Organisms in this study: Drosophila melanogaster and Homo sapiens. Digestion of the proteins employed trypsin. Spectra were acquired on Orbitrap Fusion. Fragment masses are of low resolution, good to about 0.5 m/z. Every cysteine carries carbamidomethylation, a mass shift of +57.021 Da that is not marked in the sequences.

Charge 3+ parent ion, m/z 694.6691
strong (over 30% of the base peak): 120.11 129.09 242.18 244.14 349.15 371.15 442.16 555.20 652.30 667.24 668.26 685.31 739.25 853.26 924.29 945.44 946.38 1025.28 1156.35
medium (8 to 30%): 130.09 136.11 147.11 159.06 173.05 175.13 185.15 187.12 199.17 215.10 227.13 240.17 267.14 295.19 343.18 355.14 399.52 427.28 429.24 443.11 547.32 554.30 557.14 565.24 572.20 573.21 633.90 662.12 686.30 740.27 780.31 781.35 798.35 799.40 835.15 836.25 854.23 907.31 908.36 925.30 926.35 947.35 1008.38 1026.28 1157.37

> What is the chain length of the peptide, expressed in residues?
Number of residues: 19.

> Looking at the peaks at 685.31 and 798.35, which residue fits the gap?
Taking the difference yields 113.04, in agreement with leucine or isoleucine (L/I), residue mass 113.08.

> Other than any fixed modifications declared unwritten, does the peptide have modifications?
No, nothing to report.

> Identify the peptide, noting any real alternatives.
QQMALLIQMTANSSTDSSR
ID confidence: high, 99%

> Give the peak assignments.
- 349.15: y3 +SSR
- 565.24: y5 +TD
- 652.30: y6 +S
- 739.25: y7 +S
- 853.26: y8 +N
- 427.28: y8 2+
- 924.29: y9 +A
- 1025.28: y10 +T
- 1156.35: y11 +M
- 129.09: b2 2+ +QQ
- 572.20: b5 +MAL
- 685.31: b6 +L
- 798.35: b7 +I
- 836.25: y8-NH3
- 907.31: y9-NH3
- 1008.38: y10-NH3
- 554.30: b5-H2O
- 555.20: b5-NH3
- 667.24: b6-H2O
- 780.31: b7-H2O
- 908.36: b8-H2O
- 945.44: b18-H2O 2+
- 175.13: y1 or y3 2+
- 686.30: b6 isotope
- 740.27: y7 isotope
- 799.40: b7 isotope
- 854.23: y8 isotope
- 925.30: y9 isotope
- 1026.28: y10 isotope
- 1157.37: y11 isotope

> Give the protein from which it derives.
LD07457p (Ankrd11, Q8T0E7, Drosophila melanogaster), residues 30 to 48.

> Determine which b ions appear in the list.
b2, b5, b6 and b7.

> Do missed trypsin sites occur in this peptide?
It has none.